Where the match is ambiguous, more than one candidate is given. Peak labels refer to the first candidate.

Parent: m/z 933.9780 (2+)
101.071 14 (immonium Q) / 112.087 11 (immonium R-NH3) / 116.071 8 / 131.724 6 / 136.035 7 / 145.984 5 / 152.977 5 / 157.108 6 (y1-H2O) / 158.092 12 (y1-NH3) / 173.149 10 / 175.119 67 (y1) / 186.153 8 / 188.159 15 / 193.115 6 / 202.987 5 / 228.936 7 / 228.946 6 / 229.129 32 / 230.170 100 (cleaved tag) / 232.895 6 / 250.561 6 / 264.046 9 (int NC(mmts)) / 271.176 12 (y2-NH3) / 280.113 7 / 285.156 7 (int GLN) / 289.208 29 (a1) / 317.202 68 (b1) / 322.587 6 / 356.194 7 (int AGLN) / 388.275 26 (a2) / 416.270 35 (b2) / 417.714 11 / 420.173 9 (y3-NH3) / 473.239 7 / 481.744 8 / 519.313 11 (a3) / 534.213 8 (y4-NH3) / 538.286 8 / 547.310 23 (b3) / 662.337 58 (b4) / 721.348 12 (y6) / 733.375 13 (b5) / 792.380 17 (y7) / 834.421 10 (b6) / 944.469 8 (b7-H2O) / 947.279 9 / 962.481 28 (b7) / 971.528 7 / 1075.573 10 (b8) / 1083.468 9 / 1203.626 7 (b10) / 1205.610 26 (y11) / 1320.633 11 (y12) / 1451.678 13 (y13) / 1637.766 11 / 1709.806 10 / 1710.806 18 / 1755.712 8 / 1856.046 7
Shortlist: {"(tmt)-SVMDATQIAGLNC(mmts)LR": "99%"}
Elemental formula: C74[13C]4H136N21[15N]O24S3 | Calculated mass: 1865.9365 Da | Precursor error: +2.7 ppm | Bond coverage: 11 of 14 | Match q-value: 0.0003 | Protein match: Heat shock 70 kDa protein 4 (HSPA4, G1SV05) | Residues: 152-166 | Organism: Oryctolagus cuniculus | Order taken from the database: L11-L14

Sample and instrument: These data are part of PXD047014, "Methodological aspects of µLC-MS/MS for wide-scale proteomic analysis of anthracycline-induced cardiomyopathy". The biological material was derived from Oryctolagus cuniculus. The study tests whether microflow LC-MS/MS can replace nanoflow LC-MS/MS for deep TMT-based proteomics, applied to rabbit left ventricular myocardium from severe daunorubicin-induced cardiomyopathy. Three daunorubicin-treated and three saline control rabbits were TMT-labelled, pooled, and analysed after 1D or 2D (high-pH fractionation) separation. Experimental condition: strain: New Zealand White; material: left ventricular myocardium; tmt channels: daunorubicin-treated and saline control, 3 animals each. Enzymatic digestion was performed using trypsin. Note that the data were acquired on Q Exactive with HCD fragmentation.